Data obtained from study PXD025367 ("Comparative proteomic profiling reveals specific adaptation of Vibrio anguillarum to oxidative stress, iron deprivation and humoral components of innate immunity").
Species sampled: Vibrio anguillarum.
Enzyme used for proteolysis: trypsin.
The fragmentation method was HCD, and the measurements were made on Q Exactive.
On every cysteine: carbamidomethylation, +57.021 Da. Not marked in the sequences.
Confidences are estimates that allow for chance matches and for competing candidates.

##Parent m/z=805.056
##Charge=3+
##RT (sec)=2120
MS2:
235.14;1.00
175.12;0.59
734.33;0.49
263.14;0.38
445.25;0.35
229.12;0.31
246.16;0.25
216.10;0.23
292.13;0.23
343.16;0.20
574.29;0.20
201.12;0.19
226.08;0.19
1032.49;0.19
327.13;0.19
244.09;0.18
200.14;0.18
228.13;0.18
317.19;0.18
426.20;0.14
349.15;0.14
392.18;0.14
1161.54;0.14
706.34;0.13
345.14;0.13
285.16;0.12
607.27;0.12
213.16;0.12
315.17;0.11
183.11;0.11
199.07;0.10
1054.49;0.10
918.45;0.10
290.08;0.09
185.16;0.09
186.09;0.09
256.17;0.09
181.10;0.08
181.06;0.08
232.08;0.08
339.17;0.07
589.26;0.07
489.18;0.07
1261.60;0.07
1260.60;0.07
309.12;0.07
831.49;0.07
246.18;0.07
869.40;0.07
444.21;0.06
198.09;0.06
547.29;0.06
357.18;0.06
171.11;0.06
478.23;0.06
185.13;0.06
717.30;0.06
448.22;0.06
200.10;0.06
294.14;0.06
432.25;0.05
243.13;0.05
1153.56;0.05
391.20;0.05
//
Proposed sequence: YVESQVYQGVVENLACEQAAR [firm]
Protein: ATP synthase gamma chain (atpG, A0A191W7G4)
Residues the ladder does not order: Y1-V2, S4-Q5, Q8-G9, L14-A15
Annotation:
- y1, 175.12
- y2, 246.16
- y3, 317.19
- y4, 445.25
- y5, 574.29
- y6, 734.33
- y8, 918.45
- y9, 1032.49
- y10, 1161.54
- y11, 1260.60
- b2, 263.14
- b3, 392.18
- b5, 607.27
- b6, 706.34
- b7, 869.40
- b9, 1054.49
- b10, 1153.56
- y6-NH3, 717.30
- b5-H2O, 589.26
- a2, 235.14
- int(LA), 185.13
- int(QG), 186.09
- int(SQ-H2O), 198.09
- int(QA), 200.10
- int(QV-CO), 200.14
- int(VE-CO), 201.12
- int(SQ), 216.10
- int(EN-H2O), 226.08
- int(QV), 228.13
- int(VE), 229.12
- int(AC), 232.08
- int(EN), 244.09
- int(GVV), 256.17
- int(QGV), 285.16
- int(CE), 290.08
- int(YQ), 292.13
- int(SQV), 315.17
- int(ESQ-H2O), 327.13
- int(ENL-H2O), 339.17
- int(VEN), 343.16
- int(ESQ), 345.14
- int(YQG), 349.15
- int(ENL), 357.18
- int(QVY), 391.20
- int(VESQ), 444.21
- int(VYQG), 448.22
- int(SQVY), 478.23
- int(ACEQ), 489.18
- y11 isotope, 1261.60